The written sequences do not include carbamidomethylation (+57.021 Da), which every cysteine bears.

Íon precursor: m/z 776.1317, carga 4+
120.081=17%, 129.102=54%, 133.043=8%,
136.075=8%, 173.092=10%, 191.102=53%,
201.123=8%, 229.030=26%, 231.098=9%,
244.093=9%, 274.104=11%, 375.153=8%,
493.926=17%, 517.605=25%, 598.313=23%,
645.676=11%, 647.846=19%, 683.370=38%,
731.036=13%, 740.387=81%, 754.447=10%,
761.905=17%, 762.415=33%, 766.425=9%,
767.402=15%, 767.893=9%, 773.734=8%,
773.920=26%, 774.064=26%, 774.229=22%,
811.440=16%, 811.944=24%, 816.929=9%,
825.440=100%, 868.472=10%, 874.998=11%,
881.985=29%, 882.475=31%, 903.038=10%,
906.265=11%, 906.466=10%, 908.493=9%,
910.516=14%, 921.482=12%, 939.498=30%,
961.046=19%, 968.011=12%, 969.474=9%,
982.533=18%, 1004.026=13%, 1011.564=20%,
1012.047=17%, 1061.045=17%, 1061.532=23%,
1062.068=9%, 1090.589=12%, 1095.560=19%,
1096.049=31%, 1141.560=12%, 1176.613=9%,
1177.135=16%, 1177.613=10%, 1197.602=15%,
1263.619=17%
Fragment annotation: {"y2": 191.10, "b11++": 598.31, "b12++": 647.85, "b13++": 683.37, "b14++": 740.39, "b14+++": 493.93, "b15+++": 517.61, "b16++": 825.44, "b17++": 881.99, "b18++": 939.50, "b19++": 968.01, "b19+++": 645.68, "b21++": 1061.05, "b23++": 1197.60, "y2-H2O": 173.09, "b11-H2O": 1177.61, "b15-NH3++": 767.40, "b16-NH3++": 816.93, "internal LS": 201.12, "internal ET": 231.10, "internal DGA": 244.09, "internal EGS": 274.10, "internal SGET": 375.15, "C(cam) immonium": 133.04}
ID: KPRPTRAEGSDVANAVLDGADCIMLSGETA
Est. probability: 0.90
Precursor error: +1.9 ppm
Matched intensity: 46%
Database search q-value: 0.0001
Protein: Pyruvate kinase PKM (PKM, P14618)
Residues: 337-366
Observed mass: 3100.498 Da

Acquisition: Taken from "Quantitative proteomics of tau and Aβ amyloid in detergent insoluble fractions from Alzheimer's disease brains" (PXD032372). The sample originates from Homo sapiens. Enzymatic digestion was performed using Lys-N. The fragmentation method was HCD, and the measurements were made on Orbitrap Eclipse.